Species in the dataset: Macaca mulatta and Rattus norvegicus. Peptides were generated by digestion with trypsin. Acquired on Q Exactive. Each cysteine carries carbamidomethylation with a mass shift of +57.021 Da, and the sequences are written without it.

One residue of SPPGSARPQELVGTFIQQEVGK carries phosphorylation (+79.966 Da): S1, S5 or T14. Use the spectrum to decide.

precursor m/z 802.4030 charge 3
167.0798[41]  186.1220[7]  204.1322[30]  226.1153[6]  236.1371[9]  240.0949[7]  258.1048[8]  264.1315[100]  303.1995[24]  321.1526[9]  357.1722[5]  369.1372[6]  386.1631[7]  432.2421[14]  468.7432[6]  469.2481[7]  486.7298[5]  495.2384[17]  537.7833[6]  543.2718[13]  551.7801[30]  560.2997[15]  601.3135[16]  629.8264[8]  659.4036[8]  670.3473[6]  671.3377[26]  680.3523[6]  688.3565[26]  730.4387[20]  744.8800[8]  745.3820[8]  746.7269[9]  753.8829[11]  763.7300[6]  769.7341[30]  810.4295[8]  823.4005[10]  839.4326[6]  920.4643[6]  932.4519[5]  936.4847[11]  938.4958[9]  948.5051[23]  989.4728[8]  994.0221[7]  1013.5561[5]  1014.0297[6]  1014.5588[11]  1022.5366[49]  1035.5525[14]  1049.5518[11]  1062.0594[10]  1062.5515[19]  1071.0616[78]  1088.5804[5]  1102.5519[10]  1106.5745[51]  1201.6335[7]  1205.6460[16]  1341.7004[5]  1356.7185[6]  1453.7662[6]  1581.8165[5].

On the basis of y(18)^2+ at 994.0221, y(19)^2+ at 1022.5366 and y(20)^2+ at 1071.0616, the site that fits is S1, not S5. A modification at S1 accounts for y(19)^2+ at 1022.5366, y(20)^2+ at 1071.0616 and y(10) at 1106.5745, whereas one at T14 does not. S[Phospho]PPGSARPQELVGTFIQQEVGK, with S1 as the site.

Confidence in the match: 99%
Annotation: 204.1322 y(2), 303.1995 y(3), 432.2421 y(4), 560.2997 y(5), 688.3565 y(6), 948.5051 y(8), 1049.5518 y(9), 1106.5745 y(10), 1205.6460 y(11), 994.0221 y(18)^2+, 1022.5366 y(19)^2+, 1071.0616 y(20)^2+, 746.7269 y(21)^3+, 186.1220 y(2)-H2O, 543.2718 y(5)-NH3, 670.3473 y(6)-H2O, 1014.0297 y(19)-NH3^2+, 1062.0594 y(20)-H2O^2+, 1062.5515 y(20)-NH3^2+, 167.0798 b(2)-H3PO4, 264.1315 b(3)-H3PO4, 321.1526 b(4)-H3PO4, 989.4728 b(10)-H3PO4, 495.2384 b(10)-H3PO4^2+, 1102.5519 b(11)-H3PO4, 551.7801 b(11)-H3PO4^2+, 601.3135 b(12)-H3PO4^2+, 629.8264 b(13)-H3PO4^2+, 680.3523 b(14)-H3PO4^2+, 753.8829 b(15)-H3PO4^2+, 810.4295 b(16)-H3PO4^2+, 769.7341 parent-H3PO4^3+, 226.1153 internal-PQ, 240.0949 internal-QE-H2O, 258.1048 internal-QE, 357.1722 internal-QEV, 386.1631 internal-QQE, 469.2481 internal-PGSAR